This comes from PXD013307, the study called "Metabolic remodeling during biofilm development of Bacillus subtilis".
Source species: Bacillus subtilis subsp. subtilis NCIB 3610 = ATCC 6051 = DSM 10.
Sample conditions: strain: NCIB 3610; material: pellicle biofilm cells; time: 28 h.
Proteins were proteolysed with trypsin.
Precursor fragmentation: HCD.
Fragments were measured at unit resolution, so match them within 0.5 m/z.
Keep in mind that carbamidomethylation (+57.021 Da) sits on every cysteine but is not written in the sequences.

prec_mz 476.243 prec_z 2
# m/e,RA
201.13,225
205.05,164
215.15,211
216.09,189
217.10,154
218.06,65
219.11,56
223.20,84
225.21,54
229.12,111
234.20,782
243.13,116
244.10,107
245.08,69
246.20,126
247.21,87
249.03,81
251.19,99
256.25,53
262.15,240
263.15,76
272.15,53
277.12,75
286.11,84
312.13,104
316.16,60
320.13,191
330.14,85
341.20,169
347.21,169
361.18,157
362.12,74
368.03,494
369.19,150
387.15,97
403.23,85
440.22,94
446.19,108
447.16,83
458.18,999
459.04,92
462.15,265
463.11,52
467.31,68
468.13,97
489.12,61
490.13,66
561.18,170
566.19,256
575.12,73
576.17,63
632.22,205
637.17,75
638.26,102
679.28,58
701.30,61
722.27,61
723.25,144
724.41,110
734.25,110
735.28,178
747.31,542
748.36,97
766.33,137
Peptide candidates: {"GFDAVTVDK": "99%"}
PTMs: none; Calculated monoisotopic mass: 950.4709 Da; Explained intensity: 23%; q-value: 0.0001; Protein match: Uncharacterized HTH-type transcriptional regulator YdeS (ydeS, P96676); Residues: 29-37; Taxon: Bacillus subtilis; Neutral mass: 950.471 Da
Marked peaks:
mz,ion
747.31,y7+
462.15,y4+
262.15,y2+
632.22,y6+
320.13,b3+
561.18,y5+
205.05,b2+
361.18,y3+
748.36,y7+ isotope
467.31,parent-H2O++
490.13,b5+
463.11,y4+ isotope